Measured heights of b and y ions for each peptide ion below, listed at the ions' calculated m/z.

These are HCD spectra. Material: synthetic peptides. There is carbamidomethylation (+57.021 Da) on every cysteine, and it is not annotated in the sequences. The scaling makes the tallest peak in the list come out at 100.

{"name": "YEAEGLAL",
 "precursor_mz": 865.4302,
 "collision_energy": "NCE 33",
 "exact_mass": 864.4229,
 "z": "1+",
 "peaks": [[132.102, 4, "y1"], [203.139, 20, "y2"], [293.113, 100, "b2"], [316.223, 2, "y3"], [364.150, 61, "b3"], [493.193, 8, "b4"], [550.214, 11, "b5"], [663.298, 7, "b6"], [734.336, 2, "b7"]]}

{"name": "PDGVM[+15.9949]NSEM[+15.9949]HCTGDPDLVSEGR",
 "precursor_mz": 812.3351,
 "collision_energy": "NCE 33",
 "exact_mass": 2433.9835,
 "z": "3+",
 "peaks": [[175.119, 7, "y1"], [213.087, 22, "b2"], [232.140, 15, "y2"], [270.108, 26, "b3"], [369.177, 13, "b4"], [436.727, 4, "y8^2+"], [448.215, 20, "y4"], [516.212, 9, "b5"], [547.283, 13, "y5"], [645.731, 4, "b11^2+"], [660.367, 25, "y6"], [721.820, 8, "y13^2+"], [775.394, 6, "y7"], [782.279, 14, "b14^2+"], [795.338, 4, "y14^2+"], [872.447, 100, "y8"], [888.319, 3, "b16^2+"], [960.397, 6, "y17^2+"], [987.474, 7, "y9"], [1033.914, 6, "y18^2+"], [1044.496, 18, "y10"], [1111.959, 4, "y20^2+"], [1145.543, 18, "y11"], [1305.574, 10, "y12"]]}

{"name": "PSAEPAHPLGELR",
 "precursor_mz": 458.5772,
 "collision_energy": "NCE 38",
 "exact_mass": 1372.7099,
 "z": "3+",
 "peaks": [[175.119, 28, "y1"], [185.092, 14, "b2"], [256.129, 6, "b3"], [288.203, 31, "y2"], [342.706, 6, "y6^2+"], [385.172, 19, "b4"], [411.235, 14, "y7^2+"], [417.246, 3, "y3"], [474.267, 20, "y4"], [482.225, 3, "b5"], [495.280, 12, "y9^2+"], [553.262, 8, "b6"], [587.351, 21, "y5"], [684.404, 100, "y6"], [690.321, 3, "b7"], [821.463, 9, "y7"], [892.500, 6, "y8"], [989.553, 15, "y9"]]}

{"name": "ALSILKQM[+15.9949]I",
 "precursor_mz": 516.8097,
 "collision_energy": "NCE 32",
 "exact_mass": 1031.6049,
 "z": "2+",
 "peaks": [[132.102, 7, "y1"], [185.128, 80, "b2"], [272.160, 33, "b3"], [279.137, 10, "y2"], [324.691, 1, "y5^2+"], [381.233, 1, "y6^2+"], [385.245, 6, "b4"], [407.196, 27, "y3"], [498.329, 3, "b5"], [535.291, 68, "y4"], [626.424, 2, "b6"], [648.375, 100, "y5"], [754.482, 9, "b7"], [761.459, 24, "y6"], [848.491, 91, "y7"], [901.518, 3, "b8"], [961.575, 1, "y8"]]}

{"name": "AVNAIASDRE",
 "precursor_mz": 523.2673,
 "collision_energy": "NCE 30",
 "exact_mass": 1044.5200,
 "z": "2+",
 "peaks": [[148.060, 9, "y1"], [171.113, 24, "b2"], [285.156, 29, "b3"], [304.162, 10, "y2"], [345.674, 2, "y6^2+"], [356.193, 33, "b4"], [419.188, 6, "y3"], [438.215, 1, "y8^2+"], [469.277, 4, "b5"], [506.221, 33, "y4"], [540.314, 1, "b6"], [577.258, 100, "y5"], [690.342, 56, "y6"], [761.379, 27, "y7"], [875.422, 45, "y8"]]}

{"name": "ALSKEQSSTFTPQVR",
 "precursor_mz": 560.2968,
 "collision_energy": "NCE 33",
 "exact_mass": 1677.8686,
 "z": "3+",
 "peaks": [[175.119, 7, "y1"], [185.128, 17, "b2"], [250.153, 23, "y4^2+"], [272.160, 1, "b3"], [274.187, 3, "y2"], [300.677, 4, "y5^2+"], [329.182, 1, "b6^2+"], [372.698, 1, "b7^2+"], [374.211, 1, "y6^2+"], [400.255, 1, "b4"], [402.246, 6, "y3"], [466.738, 1, "b9^2+"], [468.251, 1, "y8^2+"], [499.299, 100, "y4"], [529.298, 3, "b5"], [540.272, 1, "b10^2+"], [590.796, 1, "b11^2+"], [600.346, 40, "y5"], [657.357, 5, "b6"], [704.365, 2, "y12^2+"], [744.389, 6, "b7"], [747.415, 34, "y6"], [747.881, 9, "y13^2+"], [804.423, 2, "y14^2+"], [831.421, 4, "b8"], [848.462, 15, "y7"], [932.468, 5, "b9"], [935.495, 6, "y8"], [1022.527, 4, "y9"], [1079.537, 1, "b10"], [1150.585, 2, "y10"], [1180.584, 1, "b11"], [1279.628, 2, "y11"]]}

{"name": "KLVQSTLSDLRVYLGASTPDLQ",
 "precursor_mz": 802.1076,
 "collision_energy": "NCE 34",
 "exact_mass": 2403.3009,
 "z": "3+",
 "peaks": [[147.076, 100, "y1"], [242.186, 9, "b2"], [260.160, 36, "y2"], [341.255, 13, "b3"], [375.187, 3, "y3"], [469.313, 4, "b4"], [472.240, 55, "y4"], [556.345, 2, "b5"], [573.288, 5, "y5"], [621.364, 5, "b11^2+"], [657.393, 3, "b6"], [670.898, 5, "b12^2+"], [752.430, 12, "b13^2+"], [770.477, 4, "b7"], [808.972, 13, "b14^2+"], [837.483, 13, "b15^2+"], [857.509, 2, "b8"], [873.001, 18, "b16^2+"], [901.463, 2, "y9"], [916.517, 12, "b17^2+"], [967.041, 10, "b18^2+"], [972.536, 10, "b9"], [1073.081, 23, "b20^2+"], [1129.623, 2, "b21^2+"], [1163.594, 3, "y11"]]}

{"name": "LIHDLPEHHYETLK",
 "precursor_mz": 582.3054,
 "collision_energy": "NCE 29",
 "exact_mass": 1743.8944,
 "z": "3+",
 "peaks": [[147.113, 92, "y1"], [227.175, 12, "b2"], [240.134, 8, "b4^2+"], [260.197, 6, "y2"], [361.245, 8, "y3"], [364.234, 23, "b3"], [395.708, 34, "y6^2+"], [464.238, 31, "y7^2+"], [577.285, 55, "y9^2+"], [633.828, 9, "y10^2+"], [653.350, 29, "y5"], [691.341, 76, "y11^2+"], [692.836, 8, "b11^2+"], [743.360, 23, "b12^2+"], [759.870, 100, "y12^2+"], [790.409, 32, "y6"], [818.441, 10, "b7"], [1153.564, 22, "y9"]]}